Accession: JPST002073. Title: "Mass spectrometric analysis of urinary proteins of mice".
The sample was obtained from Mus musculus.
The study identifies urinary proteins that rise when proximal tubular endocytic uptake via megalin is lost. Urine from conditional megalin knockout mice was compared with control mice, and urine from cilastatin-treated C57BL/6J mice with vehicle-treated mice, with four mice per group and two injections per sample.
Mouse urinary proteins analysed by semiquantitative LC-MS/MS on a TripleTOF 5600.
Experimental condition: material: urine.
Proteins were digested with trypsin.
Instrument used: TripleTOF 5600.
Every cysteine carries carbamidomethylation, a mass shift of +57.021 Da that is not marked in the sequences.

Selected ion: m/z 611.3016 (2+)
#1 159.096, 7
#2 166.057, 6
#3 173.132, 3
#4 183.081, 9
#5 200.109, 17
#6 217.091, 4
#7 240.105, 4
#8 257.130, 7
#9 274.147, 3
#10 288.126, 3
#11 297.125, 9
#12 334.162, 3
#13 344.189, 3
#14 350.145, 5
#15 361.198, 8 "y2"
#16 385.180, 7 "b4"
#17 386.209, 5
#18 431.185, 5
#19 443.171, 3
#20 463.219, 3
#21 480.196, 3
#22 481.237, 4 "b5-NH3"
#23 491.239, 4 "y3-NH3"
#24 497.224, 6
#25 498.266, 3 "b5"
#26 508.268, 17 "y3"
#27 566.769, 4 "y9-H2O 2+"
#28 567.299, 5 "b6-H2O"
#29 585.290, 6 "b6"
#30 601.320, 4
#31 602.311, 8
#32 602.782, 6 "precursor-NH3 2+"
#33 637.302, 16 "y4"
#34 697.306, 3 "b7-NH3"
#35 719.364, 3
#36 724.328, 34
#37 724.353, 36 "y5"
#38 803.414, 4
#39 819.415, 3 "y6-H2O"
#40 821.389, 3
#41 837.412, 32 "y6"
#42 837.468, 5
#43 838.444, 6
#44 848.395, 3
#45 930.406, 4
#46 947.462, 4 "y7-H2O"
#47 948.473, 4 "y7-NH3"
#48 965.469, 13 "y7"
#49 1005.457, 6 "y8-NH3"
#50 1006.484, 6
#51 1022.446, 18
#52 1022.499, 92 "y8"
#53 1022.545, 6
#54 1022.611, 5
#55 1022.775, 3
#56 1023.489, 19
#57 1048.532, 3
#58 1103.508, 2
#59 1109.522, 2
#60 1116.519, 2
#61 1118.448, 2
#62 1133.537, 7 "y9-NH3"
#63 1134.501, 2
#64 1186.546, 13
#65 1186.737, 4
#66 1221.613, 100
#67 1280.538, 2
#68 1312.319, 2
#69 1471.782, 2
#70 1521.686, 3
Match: AQGQLSEFWR
Est. probability: 99%
Modifications: none; Elemental formula: C55H80N16O16; Precursor error: -4.2 ppm; Bonds covered: 7 of 9; Protein match: Cathepsin E (Ctse, P70269); Organism: Mus musculus; Precursor neutral mass: 1220.589 Da